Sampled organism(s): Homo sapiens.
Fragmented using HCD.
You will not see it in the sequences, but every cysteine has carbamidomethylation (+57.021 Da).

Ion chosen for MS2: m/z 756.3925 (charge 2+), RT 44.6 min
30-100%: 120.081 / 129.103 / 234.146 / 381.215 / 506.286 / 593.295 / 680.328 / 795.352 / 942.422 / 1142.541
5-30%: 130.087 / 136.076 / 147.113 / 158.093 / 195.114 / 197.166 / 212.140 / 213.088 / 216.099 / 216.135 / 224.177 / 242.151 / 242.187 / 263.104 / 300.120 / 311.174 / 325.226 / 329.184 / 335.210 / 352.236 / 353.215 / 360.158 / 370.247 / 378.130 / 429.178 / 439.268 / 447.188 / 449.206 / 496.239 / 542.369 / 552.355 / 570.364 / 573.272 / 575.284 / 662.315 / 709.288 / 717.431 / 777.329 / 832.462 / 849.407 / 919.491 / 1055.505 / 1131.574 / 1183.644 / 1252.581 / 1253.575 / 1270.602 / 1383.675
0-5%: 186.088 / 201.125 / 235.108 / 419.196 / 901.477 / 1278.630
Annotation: 147.11 is y1 +K; 234.15 is y2 +S; 381.22 is y3 +F; 496.24 is y4 +D; 593.30 is y5 +P; 680.33 is y6 +S; 795.35 is y7 +D; 942.42 is y8 +F; 1055.51 is y9 +L; 1142.54 is y10 +S; 1270.60 is y11 +Q; 1383.68 is y12 +L; 242.19 is b2 +KL; 370.25 is b3 +Q; 570.36 is b5 +SL; 717.43 is b6 +F; 832.46 is b7 +D; 919.49 is b8 +S; 1131.57 is b10 +PD; 1278.63 is b11 +F; 129.10 is y1-H2O; 130.09 is y1-NH3; 216.14 is y2-H2O; 575.28 is y5-H2O; 662.32 is y6-H2O; 1252.58 is y11-H2O; 1253.58 is y11-NH3; 224.18 is b2-H2O; 352.24 is b3-H2O; 353.22 is b3-NH3; 439.27 is b4-H2O; 552.36 is b5-H2O; 901.48 is b8-H2O; 542.37 is a5; 201.13 is int. SL; 213.09 is int. PD; 216.10 is int. QS; 235.11 is int. FS; 242.15 is int. LQ; 263.10 is int. FD; 300.12 is int. DSP; 311.17 is int. LQS-H2O; 329.18 is int. LQS; 360.16 is int. PDF; 447.19 is int. FDSP; 120.08 is F immonium
Candidate: KLQSLFDSPDFSK
Probability correct: 99%
Elemental formula: C69H106N16O22
Calculated monoisotopic mass: 1510.7668 Da
Precursor mass error: +2.4 ppm
Share of listed intensity explained: 80%
Backbone bonds with an ion: 12 of 12
Neutral mass: 1510.770 Da
Residues whose order the peaks leave open: none